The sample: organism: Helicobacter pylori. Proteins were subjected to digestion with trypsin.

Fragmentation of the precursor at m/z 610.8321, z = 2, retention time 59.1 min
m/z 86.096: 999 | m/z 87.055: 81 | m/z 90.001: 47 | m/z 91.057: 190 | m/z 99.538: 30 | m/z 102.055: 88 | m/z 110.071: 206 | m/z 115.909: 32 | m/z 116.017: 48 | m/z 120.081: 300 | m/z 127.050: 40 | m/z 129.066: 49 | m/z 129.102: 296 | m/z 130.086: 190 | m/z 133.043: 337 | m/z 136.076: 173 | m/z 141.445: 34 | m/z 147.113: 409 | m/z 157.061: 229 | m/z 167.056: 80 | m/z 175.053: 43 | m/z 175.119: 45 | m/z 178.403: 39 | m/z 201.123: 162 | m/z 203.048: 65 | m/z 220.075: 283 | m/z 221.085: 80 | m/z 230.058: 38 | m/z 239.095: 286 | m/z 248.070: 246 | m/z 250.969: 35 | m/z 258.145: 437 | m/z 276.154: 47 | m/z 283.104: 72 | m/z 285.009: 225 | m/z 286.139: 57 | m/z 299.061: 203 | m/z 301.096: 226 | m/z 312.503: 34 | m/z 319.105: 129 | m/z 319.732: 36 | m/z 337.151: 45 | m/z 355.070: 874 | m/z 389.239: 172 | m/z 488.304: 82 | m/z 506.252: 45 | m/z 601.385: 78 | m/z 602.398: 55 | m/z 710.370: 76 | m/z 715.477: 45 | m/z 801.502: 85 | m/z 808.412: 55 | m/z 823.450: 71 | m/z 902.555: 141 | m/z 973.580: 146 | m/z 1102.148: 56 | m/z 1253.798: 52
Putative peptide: C[+57.0215]SATSLLVLEK
Chance of being right: 50%
Competing matches: C[+57.0215]SATSILVLEK, 50%
I/L variants: identical fragment masses.
Neutral mass: 1219.650 Da
What each peak is (best match): [(86.096, "imm L/I"), (102.055, "imm E"), (129.102, "y1-H2O"), (130.086, "y1-NH3"), (133.043, "a1"), (147.113, "y1"), (201.123, "internal SL"), (220.075, "a2"), (230.058, "b2-H2O"), (248.070, "b2"), (258.145, "y2-H2O"), (276.154, "y2"), (301.096, "b3-H2O"), (319.105, "b3"), (389.239, "y3"), (488.304, "y4"), (601.385, "y5"), (801.502, "y7"), (902.555, "y8"), (973.580, "y9")]